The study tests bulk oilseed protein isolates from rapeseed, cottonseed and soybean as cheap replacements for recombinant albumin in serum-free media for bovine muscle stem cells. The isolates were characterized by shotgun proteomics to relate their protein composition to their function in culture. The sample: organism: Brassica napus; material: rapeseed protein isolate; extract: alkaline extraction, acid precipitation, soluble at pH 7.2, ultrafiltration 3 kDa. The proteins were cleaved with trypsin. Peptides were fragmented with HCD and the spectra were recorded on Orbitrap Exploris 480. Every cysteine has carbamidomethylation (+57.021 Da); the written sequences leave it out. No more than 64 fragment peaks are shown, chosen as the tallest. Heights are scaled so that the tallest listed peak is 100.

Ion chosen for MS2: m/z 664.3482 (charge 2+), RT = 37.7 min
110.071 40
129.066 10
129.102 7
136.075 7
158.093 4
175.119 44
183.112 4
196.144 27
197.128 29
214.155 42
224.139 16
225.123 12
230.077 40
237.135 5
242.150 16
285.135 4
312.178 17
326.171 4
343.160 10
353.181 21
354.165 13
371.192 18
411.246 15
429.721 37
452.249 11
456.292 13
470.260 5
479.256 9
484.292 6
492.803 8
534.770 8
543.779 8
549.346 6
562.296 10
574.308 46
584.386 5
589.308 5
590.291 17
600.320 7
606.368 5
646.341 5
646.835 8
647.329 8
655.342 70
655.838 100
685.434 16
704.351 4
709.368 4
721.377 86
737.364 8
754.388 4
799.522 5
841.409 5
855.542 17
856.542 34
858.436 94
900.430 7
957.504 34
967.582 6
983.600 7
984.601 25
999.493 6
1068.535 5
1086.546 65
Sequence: QIEVHFYVHR (confidence 0.99)
Modifications: none; Calculated mass: 1326.6833 Da; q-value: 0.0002; Observed mass: 1326.682 Da; Residues the ladder does not order: none
Peaks accounted for:
175.119,y1+
312.178,y2+
411.246,y3+
574.308,y4+
721.377,y5+
858.436,y6+
429.721,y6++
957.504,y7+
479.256,y7++
1086.546,y8+
543.779,y8++
600.320,y9++
242.150,b2+
371.192,b3+
470.260,b4+
754.388,b6+
158.093,y1-NH3+
704.351,y5-NH3+
841.409,y6-NH3+
1068.535,y8-H2O+
534.770,y8-H2O++
224.139,b2-H2O+
225.123,b2-NH3+
353.181,b3-H2O+
354.165,b3-NH3+
452.249,b4-H2O+
589.308,b5-H2O+
590.291,b5-NH3+
737.364,b6-NH3+
900.430,b7-NH3+
999.493,b8-NH3+
214.155,a2+
655.342,prec-H2O++
655.838,prec-NH3++
237.135,int. VH
285.135,int. HF
110.071,imm. H
136.075,imm. Y